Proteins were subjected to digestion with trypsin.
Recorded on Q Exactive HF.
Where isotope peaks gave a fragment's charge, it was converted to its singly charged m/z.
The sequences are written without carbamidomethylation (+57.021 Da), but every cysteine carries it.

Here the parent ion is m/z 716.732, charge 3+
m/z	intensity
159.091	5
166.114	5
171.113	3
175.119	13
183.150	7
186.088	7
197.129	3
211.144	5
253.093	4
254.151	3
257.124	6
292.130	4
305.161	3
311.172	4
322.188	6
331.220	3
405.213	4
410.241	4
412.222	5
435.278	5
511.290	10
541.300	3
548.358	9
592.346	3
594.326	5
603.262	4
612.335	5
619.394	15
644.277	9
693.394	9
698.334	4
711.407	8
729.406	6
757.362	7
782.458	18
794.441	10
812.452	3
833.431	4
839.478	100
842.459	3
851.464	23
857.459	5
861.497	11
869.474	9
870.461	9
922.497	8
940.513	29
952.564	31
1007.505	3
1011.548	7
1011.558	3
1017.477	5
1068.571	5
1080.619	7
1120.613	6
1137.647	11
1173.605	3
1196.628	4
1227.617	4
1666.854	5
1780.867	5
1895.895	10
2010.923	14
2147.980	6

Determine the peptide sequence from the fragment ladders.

The neutral mass calculated from the precursor m/z 716.732 and charge 3+ is 2147.174 Da.

The y series goes from the C-terminus, and its starting value is water plus a proton (19.018):
y1 175.119: +156.101 = R
y2 322.188: +147.069 = F
y4 548.358: +226.170 = a mass that would fit L/I + L/I
y5 619.394: +71.036 = A
y6 782.458: +163.064 = Y
y7 839.478: +57.020 = G
y8 952.564: +113.086 = L/I
y9 1080.619: +128.055 = Q
y10 1137.647: +57.028 = G
Mass difference, last y ion to MH+: 1010.53 = a gap, not read here

The b series is read from the N-terminus and starts from a proton (1.007):
b ion 412.222: +411.215 = a gap, not read here
b ion 511.290: +99.068 = V
b ion 612.335: +101.045 = T
b ion 711.407: +99.072 = V
b ion 812.452: +101.045 = T
b ion 869.474: +57.022 = G
b ion 940.513: +71.039 = A
b ion 1011.548: +71.035 = A
b ion 1068.571: +57.023 = G
b ion 1196.628: +128.057 = Q

Combined: {411.215}VTVTGAAGQLGYA{226.170}FR. These steps give only the mass of each gap. L is written for L/I.

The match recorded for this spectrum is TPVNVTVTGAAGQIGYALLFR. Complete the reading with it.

411.215 = TPVN (calculated 411.212)
226.170 = LL (calculated 226.168)
Its calculated mass is 2147.174 Da, and the precursor gives 2147.174.

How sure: 99%
Matched peaks:
  839.48 y7
  952.56 y8
  940.51 b10
  851.46 b9-H2O
  782.46 y6
  619.39 y5
  175.12 y1
  1137.65 y10
  794.44 b8-H2O
  511.29 b5
  548.36 y4
  693.39 b7-H2O
  869.47 b9
  711.41 b7
  922.50 b10-H2O
  186.09 internal GQ
  1080.62 y9
  1011.55 b11
  257.12 internal AGQ
  1120.61 y10-NH3
  322.19 y2
  612.34 b6
  412.22 b4
  1068.57 b12
  594.33 b6-H2O
  292.13 internal GYA
  410.24 internal PVNV
  311.17 internal PVN
  405.21 internal IGYA
  1196.63 b13
  197.13 internal PV
  171.11 a2
  305.16 y2-NH3
  812.45 b8